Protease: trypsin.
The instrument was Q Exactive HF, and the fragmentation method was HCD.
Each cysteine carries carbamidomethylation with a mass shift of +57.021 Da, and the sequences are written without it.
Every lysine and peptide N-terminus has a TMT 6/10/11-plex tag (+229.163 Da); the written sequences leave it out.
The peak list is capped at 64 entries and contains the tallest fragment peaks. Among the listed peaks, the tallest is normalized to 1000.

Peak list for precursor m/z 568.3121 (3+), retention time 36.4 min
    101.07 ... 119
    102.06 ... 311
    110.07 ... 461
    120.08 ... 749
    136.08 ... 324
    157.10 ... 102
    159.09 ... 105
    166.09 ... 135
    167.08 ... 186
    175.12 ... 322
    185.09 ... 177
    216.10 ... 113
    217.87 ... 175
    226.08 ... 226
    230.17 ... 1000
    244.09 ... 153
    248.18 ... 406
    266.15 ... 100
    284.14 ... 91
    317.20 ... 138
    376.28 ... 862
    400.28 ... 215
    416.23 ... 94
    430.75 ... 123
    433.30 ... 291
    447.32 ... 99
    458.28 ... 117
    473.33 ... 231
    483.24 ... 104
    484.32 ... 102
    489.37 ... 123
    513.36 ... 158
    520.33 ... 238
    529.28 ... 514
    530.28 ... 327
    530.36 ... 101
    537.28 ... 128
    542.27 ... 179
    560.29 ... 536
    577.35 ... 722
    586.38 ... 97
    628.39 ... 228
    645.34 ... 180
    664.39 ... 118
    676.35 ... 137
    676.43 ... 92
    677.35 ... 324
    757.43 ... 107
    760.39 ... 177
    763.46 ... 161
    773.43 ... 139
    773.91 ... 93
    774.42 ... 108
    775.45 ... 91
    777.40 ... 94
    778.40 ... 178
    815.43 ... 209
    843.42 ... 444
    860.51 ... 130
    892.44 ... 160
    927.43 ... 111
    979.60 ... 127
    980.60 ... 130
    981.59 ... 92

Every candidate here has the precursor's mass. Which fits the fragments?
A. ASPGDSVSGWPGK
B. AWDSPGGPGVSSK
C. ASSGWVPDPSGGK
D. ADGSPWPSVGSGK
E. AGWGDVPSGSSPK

D, which is ADGSPWPSVGSGK. Looking at matched b and y ions, we get 3 for A, 4 for B, 3 for C, 10 for D and 3 for E.

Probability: 99%
What each peak is:
- intact tag, 230.17
- y1, 376.28
- y4, 577.35
- b4, 560.29
- b6, 843.42
- y2, 433.30
- y3, 520.33
- a6, 815.43
- b4-H2O, 542.27
- y6, 763.46
- y7, 860.51
- y7++, 430.75
- imm. W, 159.09
- b2, 416.23